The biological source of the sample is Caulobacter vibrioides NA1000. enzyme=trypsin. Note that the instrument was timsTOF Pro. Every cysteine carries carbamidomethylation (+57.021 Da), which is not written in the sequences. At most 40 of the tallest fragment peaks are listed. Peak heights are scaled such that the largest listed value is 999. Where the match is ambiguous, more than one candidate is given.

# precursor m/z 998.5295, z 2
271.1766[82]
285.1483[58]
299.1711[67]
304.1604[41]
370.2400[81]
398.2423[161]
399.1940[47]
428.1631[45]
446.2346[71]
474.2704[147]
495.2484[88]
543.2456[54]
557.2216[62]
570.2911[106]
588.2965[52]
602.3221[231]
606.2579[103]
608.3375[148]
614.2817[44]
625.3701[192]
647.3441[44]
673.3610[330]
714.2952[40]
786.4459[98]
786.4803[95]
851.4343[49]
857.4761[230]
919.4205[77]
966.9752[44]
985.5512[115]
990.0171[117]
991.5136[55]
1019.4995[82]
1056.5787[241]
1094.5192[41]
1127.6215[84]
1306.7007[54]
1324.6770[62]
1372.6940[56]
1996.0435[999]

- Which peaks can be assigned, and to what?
  304.1604 y2, 474.2704 y4, 602.3221 y5, 673.3610 y6, 786.4459 y7, 857.4761 y8, 985.5512 y9, 1056.5787 y10, 1127.6215 y11, 299.1711 b4, 398.2423 b5, 625.3701 b7, 495.2484 b6-NH3, 608.3375 b7-NH3, 851.4343 b9-H2O, 271.1766 a4, 990.0171 prec-NH3++, 1996.0435 prec

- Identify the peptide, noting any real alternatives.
  1) GGAIVNLDEAAQAIAQAVER [99%]